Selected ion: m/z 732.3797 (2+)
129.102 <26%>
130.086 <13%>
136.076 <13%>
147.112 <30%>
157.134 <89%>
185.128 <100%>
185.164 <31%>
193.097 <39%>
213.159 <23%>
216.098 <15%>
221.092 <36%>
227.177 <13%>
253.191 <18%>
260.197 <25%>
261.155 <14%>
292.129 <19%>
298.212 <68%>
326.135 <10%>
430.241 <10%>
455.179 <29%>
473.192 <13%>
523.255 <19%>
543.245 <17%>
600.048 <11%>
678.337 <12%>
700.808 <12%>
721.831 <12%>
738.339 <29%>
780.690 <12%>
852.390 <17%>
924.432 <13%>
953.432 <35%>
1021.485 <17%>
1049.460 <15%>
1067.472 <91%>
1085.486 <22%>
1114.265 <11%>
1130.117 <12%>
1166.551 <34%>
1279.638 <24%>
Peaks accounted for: 129.102 y1-H2O, 130.086 y1-NH3, 147.112 y1, 157.134 a2, 185.128 b2, 185.164 int(LV-CO), 213.159 int(LV), 216.098 int(NT), 227.177 int(IL), 261.155 y2, 298.212 b3, 523.255 y4, 738.339 y6, 852.390 y7, 953.432 y8, 1049.460 y9-H2O, 1067.472 y9, 1166.551 y10, 1279.638 y11
Proposed sequence: AILVNTNSQDFNK
P(correct): 99%
Not ruled out: none close
Mods: none
Theoretical neutral mass: 1462.7416 Da
Mass error: +2.2 ppm
Share of listed intensity explained: 65%
Bond coverage: 9 of 12
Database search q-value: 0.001
Precursor neutral mass: 1462.745 Da
Residues the ladder does not order: A1-I2, S8-Q9, D10-F11

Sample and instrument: enzyme=trypsin. Acquisition: HCD on Q Exactive HF.